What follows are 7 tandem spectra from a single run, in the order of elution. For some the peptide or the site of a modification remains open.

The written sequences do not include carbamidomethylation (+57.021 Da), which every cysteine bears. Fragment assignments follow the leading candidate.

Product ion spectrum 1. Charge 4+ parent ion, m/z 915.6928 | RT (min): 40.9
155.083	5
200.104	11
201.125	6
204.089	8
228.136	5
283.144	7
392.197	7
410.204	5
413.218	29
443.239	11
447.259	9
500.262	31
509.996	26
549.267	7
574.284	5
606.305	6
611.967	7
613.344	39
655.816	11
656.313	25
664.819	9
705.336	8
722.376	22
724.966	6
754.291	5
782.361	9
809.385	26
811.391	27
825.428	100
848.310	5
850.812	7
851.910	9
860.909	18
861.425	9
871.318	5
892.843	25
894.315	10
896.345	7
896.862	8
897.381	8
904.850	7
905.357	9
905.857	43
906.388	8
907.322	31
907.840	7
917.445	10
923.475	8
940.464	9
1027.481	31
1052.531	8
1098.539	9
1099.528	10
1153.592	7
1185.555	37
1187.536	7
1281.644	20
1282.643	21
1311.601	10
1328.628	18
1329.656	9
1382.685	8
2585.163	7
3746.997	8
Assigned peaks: 825.428 (y8); 613.344 (y6); 1185.555 (y12); 1027.481 (y10); 500.262 (y5); 413.218 (y8²⁺); 1281.644 (b24²⁺); 443.239 (y4); 940.464 (y9); 1098.539 (y11); 705.336 (b12-NH3²⁺); 410.204 (internal PPGAS)
Best match: (ac)-FHQASYVVHVSENNPPGASIAQVSASDPDLGPNGR (0.60) / other (0.40)

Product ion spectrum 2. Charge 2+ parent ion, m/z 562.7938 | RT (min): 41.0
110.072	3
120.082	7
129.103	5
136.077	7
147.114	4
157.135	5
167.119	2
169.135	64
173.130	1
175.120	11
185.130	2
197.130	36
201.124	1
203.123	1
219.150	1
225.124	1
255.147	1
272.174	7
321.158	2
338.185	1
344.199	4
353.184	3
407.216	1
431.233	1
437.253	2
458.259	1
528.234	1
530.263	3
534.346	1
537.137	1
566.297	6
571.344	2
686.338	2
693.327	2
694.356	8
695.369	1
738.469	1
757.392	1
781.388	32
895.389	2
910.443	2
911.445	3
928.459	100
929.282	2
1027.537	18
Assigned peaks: 928.459 (y7); 169.135 (a2); 197.130 (b2); 781.388 (y6); 1027.537 (y8); 175.120 (y1); 694.356 (y5); 136.077 (immonium Y); 120.082 (immonium F); 566.297 (y4); 344.199 (b3); 437.253 (y3); 910.443 (y7-H2O); 321.158 (y2-NH3); 338.185 (y2); 431.233 (b4)
Best match: PVFSQQ(deam)VYR (0.98)

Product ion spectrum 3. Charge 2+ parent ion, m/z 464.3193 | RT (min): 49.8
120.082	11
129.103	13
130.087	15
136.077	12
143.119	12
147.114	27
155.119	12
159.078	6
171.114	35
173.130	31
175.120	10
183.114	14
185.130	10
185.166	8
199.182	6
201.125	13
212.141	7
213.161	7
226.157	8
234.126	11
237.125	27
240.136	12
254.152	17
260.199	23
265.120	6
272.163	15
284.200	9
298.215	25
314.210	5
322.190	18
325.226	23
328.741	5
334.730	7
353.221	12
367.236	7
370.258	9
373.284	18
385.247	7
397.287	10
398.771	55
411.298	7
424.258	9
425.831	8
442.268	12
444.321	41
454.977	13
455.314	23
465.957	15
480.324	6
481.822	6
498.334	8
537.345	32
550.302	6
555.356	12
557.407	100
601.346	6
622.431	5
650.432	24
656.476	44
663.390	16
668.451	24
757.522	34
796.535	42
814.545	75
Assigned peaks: 557.407 (y5); 814.545 (y8); 398.771 (y8-H2O²⁺); 656.476 (y6); 796.535 (y8-H2O); 444.321 (y4); 171.114 (b2); 757.522 (y7); 537.345 (b6-H2O); 173.130 (internal TV-CO); 147.114 (y1); 298.215 (internal IAL); 650.432 (b7-H2O); 260.199 (y2); 455.314 (precursor-H2O²⁺); 373.284 (y3); 254.152 (b3-H2O); 272.163 (b3); 130.087 (y1-NH3); 183.114 (internal TV-H2O); 201.125 (internal TV); 129.103 (y1-H2O); 143.119 (a2); 353.221 (b4-H2O); 555.356 (b6); 397.287 (internal VIAL); 185.130 (internal IA); 370.258 (y7-H2O²⁺); 284.200 (internal VIA); 185.166 (internal VI-CO); 213.161 (internal VI); 385.247 (internal TVIA); 411.298 (internal IALI); 159.078 (internal GT); 328.741 (y6²⁺); 314.210 (internal TVI)
Best match: LGTVIALIK (0.99)

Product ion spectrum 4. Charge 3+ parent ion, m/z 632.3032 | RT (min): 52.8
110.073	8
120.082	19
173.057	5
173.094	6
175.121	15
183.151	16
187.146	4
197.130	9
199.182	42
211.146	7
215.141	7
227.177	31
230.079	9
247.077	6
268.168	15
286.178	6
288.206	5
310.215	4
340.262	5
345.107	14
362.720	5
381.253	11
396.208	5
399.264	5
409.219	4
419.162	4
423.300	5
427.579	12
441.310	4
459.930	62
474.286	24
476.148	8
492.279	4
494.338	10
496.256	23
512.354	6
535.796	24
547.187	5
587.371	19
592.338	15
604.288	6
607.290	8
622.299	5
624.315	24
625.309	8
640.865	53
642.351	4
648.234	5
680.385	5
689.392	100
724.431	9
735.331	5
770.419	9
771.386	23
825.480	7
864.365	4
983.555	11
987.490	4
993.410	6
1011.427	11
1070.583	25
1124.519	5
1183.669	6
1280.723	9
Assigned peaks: 689.392 (y12²⁺); 640.865 (y11²⁺); 1070.583 (y9); 535.796 (y9²⁺); 474.286 (y3); 587.371 (y4); 183.151 (internal PL-CO); 175.121 (y1); 592.338 (y10²⁺); 345.107 (internal DGGD); 983.555 (y8); 230.079 (internal DGG); 724.431 (y5); 1280.723 (y11); 110.073 (immonium H); 211.146 (internal PL); 825.480 (y6); 1183.669 (y10); 680.385 (y12-H2O²⁺); 173.057 (internal DG); 288.206 (y2); 362.720 (y5²⁺); 492.279 (y8²⁺)
Best match: (ac)-MDGGDPPLSGTTHIWIR (0.90)

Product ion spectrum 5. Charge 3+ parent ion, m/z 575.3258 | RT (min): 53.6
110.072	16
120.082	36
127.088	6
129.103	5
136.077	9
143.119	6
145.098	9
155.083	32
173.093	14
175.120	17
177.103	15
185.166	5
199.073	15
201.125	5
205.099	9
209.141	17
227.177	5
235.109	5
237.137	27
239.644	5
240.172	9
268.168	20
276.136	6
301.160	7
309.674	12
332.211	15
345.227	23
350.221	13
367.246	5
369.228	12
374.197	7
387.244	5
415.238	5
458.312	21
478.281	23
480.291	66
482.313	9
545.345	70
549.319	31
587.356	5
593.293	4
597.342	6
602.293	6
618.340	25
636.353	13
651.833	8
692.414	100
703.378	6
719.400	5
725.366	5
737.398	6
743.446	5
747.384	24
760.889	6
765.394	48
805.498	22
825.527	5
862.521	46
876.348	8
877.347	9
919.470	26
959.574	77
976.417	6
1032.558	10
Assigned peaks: 692.414 (y6); 959.574 (y9); 545.345 (y5); 480.291 (y9²⁺); 765.394 (b7); 862.521 (y8); 120.082 (immonium F); 155.083 (internal PG); 549.319 (b5); 237.137 (b2); 919.470 (b9); 618.340 (b6-H2O); 747.384 (b7-H2O); 478.281 (b4); 345.227 (y3); 805.498 (y7); 458.312 (y4); 268.168 (internal PGL); 175.120 (y1); 209.141 (a2); 110.072 (immonium H); 332.211 (b3-H2O); 350.221 (b3); 636.353 (b6); 309.674 (b6-H2O²⁺); 1032.558 (b10); 374.197 (b7-H2O²⁺); 737.398 (a7); 127.088 (internal PG-CO); 201.125 (internal SL); 239.644 (b4²⁺); 235.109 (internal FS); 415.238 (internal PGLF)
Best match: HVLQASEPGLFSLGLR (0.99)

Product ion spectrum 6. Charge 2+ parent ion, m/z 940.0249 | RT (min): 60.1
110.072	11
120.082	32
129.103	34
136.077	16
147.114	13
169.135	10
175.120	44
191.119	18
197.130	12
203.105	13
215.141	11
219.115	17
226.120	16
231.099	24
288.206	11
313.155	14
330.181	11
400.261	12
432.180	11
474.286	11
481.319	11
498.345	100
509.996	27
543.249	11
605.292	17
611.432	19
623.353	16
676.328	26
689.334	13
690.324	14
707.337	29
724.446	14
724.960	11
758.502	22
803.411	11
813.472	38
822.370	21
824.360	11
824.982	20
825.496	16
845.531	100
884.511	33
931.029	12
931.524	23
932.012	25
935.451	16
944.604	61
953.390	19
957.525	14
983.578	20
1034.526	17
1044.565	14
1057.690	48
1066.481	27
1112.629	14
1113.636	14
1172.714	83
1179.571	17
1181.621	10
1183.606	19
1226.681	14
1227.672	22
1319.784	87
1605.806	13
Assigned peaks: 498.345 (y4); 845.531 (y7); 1319.784 (y11); 1172.714 (y10); 944.604 (y8); 1057.690 (y9); 175.120 (y1); 120.082 (immonium F); 707.337 (b6); 231.099 (b2); 931.524 (precursor-NH3²⁺); 758.502 (y6); 822.370 (b7); 824.982 (y14²⁺); 611.432 (y5); 1034.526 (b9); 935.451 (b8); 690.324 (b6-NH3); 724.446 (y12²⁺); 203.105 (a2); 689.334 (b6-H2O); 931.029 (precursor-H2O²⁺); 543.249 (b5-NH3); 288.206 (y2); 481.319 (y4-NH3); 330.181 (internal SNK); 432.180 (b4)
Best match: TESNKFDLVSFIPLLR (0.99)

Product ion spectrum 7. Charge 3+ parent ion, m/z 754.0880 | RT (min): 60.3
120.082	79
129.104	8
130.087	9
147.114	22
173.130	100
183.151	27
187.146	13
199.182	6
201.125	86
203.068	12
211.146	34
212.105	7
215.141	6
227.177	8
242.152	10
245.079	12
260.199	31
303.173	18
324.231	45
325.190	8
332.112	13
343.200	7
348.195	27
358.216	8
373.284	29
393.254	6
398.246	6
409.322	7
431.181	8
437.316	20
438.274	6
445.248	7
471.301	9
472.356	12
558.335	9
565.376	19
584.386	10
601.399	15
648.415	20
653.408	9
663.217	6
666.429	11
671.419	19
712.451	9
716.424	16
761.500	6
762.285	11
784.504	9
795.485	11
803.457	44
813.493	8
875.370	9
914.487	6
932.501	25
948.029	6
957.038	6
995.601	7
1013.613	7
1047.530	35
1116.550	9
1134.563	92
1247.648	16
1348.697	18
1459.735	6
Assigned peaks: 173.130 (a2); 1134.563 (y10); 201.125 (b2); 120.082 (immonium F); 324.231 (internal PIL); 803.457 (y7); 1047.530 (y9); 211.146 (internal PI); 260.199 (y2); 373.284 (y3); 348.195 (b3); 183.151 (internal PI-CO); 932.501 (y8); 147.114 (y1); 437.316 (internal PILL); 671.419 (b6); 565.376 (internal PILLQ); 1348.697 (y12); 1247.648 (y11); 716.424 (y6); 601.399 (y5); 332.112 (internal SDE); 187.146 (y3²⁺); 472.356 (y4); 245.079 (internal DE); 203.068 (internal SD); 666.429 (internal PILLQT); 242.152 (internal LQ); 130.087 (y1-NH3); 558.335 (b5); 471.301 (internal LFPI); 784.504 (b7); 653.408 (b6-H2O); 1116.550 (y10-H2O); 358.216 (internal LFP); 129.104 (y1-H2O); 431.181 (internal SDEV); 325.190 (internal LQT-H2O); 227.177 (internal IL); 445.248 (b4); 995.601 (b9-H2O); 343.200 (internal LQT); 1013.613 (b9); 948.029 (y17-H2O²⁺); 914.487 (y8-H2O); 957.038 (y17²⁺); 1459.735 (y13-NH3); 199.182 (internal IL-CO); 215.141 (internal TL)
Best match: SLFPILLQTLSDESDEVILK (0.99)

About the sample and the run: organism=Homo sapiens. Fragmentation: HCD.